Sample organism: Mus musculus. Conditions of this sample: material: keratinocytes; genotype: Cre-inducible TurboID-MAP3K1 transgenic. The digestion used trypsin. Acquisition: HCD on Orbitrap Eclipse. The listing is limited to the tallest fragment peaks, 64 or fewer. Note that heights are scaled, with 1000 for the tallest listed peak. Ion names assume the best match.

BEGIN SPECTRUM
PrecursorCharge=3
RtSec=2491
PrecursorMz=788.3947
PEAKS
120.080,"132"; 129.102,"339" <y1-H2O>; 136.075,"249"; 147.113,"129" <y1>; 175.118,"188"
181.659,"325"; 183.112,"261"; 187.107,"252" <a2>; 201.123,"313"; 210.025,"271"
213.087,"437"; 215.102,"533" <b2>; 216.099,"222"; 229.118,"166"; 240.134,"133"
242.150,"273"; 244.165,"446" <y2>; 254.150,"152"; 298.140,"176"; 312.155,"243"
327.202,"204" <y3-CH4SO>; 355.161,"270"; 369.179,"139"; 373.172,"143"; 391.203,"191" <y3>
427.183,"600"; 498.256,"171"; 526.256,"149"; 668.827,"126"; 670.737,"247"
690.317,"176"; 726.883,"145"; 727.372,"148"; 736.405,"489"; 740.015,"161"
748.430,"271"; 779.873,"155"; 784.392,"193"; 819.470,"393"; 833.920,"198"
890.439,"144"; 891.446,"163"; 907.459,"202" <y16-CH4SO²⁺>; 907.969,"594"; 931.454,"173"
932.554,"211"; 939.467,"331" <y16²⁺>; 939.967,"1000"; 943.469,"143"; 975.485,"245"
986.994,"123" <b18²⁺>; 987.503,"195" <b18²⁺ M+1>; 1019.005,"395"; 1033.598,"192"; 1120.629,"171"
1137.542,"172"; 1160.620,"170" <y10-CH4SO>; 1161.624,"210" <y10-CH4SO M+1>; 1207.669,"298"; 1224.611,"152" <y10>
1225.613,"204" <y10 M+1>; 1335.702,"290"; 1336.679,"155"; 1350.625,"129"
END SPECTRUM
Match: VDISAPDVDVQGPDWHLKM[Oxidation]PK
Chance of being right: 0.90
Also possible: none in contention
Formula: C105H163N27O33S
Calculated mass: 2362.1627 Da
Matched intensity: 23%
Bonds covered: 6 of 20
Taxon: Mus musculus
Stretches of unproven order: V1-D2, I3-A5, P6-Q11, G12-K18